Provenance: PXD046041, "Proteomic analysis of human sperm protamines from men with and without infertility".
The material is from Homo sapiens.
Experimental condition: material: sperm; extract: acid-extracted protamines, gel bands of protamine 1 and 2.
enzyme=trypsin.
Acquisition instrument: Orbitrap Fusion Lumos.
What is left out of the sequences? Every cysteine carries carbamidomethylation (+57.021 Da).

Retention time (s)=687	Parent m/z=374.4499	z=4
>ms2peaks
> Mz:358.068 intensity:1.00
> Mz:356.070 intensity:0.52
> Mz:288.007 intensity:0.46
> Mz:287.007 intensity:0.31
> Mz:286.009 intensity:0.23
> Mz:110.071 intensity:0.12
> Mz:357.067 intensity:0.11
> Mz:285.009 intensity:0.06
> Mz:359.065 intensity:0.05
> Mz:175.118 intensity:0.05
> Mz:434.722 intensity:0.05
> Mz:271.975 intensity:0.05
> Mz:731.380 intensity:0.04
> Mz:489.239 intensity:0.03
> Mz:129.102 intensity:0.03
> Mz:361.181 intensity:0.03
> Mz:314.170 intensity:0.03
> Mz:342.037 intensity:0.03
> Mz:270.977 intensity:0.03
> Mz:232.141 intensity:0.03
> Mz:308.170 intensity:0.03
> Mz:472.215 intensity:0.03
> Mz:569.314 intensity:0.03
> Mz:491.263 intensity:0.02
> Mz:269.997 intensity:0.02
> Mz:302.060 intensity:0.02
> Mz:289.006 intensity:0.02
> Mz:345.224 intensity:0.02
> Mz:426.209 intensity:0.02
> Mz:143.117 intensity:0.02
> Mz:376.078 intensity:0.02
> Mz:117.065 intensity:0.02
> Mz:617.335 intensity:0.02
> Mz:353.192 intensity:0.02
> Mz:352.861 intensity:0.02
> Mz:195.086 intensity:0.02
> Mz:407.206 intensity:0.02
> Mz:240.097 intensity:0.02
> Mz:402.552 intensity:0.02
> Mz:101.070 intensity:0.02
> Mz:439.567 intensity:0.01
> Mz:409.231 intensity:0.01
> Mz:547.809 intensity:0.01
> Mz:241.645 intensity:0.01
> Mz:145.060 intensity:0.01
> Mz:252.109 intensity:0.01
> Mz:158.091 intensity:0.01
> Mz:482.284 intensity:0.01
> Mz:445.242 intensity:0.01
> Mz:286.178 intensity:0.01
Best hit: GSQQLLHNKQEGR (highly likely, 90%)
Calculated monoisotopic mass: 1493.7699 Da
Precursor error: +0.4 ppm
Share of listed intensity explained: 14%
Backbone bonds with an ion: 10 of 12
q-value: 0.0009
Species: Homo sapiens
Observed mass: 1493.770 Da
Specificity: one end was not made by the enzyme
Order not fixed by the main ion series: G1-S2
Peak identities:
  175.118 y_1
  232.141 y_2
  361.181 y_3
  489.239 y_4
  617.335 y_5
  731.380 y_6
  434.722 y_7 2+
  491.263 y_8 2+
  547.809 y_9 2+
  145.060 b_2
  158.091 y_1-NH3
  472.215 y_4-NH3
  426.209 y_7-NH3 2+
  117.065 a_2
  101.070 imm Q
  110.071 imm H